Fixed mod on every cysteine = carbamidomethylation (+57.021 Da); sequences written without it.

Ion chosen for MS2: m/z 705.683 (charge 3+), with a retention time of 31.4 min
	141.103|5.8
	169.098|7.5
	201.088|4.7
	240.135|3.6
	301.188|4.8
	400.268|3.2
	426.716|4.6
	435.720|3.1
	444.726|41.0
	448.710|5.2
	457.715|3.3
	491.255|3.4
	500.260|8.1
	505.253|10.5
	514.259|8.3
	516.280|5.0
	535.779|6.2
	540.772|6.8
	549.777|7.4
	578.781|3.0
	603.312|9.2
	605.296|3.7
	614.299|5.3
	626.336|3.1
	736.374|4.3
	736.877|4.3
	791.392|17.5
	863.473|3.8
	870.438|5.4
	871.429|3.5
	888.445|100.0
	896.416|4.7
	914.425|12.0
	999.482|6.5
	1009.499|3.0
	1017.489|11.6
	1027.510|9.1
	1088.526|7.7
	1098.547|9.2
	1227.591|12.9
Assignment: APASEKGDGTLAQ[Deamidated]PSTSSQGPK
Reliability: fairly confident
Modified residues: deamidation on Q13; Chemical formula: C87H143N25O36; Monoisotopic mass: 2114.0128 Da; Bond coverage: 10 of 21; Source protein: Myosin light chain kinase 2, skeletal/cardiac muscle (MYLK2, Q9H1R3); Position in protein: 56-77; Species: Homo sapiens; Order not fixed by the main ion series: A1-P2, S4-T10, S15-T16, S18-Q19, G20-K22
Assignments: 141.103 -> a2, 169.098 -> b2, 201.088 -> AQ[Deamidated] internal, 240.135 -> b3, 301.188 -> y3, 435.720 -> y9-H2O 2+, 444.726 -> y9 2+, 448.710 -> b10-H2O 2+, 457.715 -> b10 2+, 505.253 -> b11-H2O 2+, 514.259 -> b11 2+, 516.280 -> y5, 540.772 -> b12-H2O 2+, 549.777 -> b12 2+, 603.312 -> y6, 605.296 -> b13-H2O 2+, 614.299 -> b13 2+, 791.392 -> y8, 870.438 -> y9-H2O, 888.445 -> y9, 896.416 -> b10-H2O, 914.425 -> b10, 999.482 -> y10-H2O, 1009.499 -> b11-H2O, 1017.489 -> y10, 1027.510 -> b11, 1088.526 -> y11, 1098.547 -> b12, 1227.591 -> b13

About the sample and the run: Taxonomy: Homo sapiens. The enzyme used for digestion was trypsin. Fragmentation by HCD.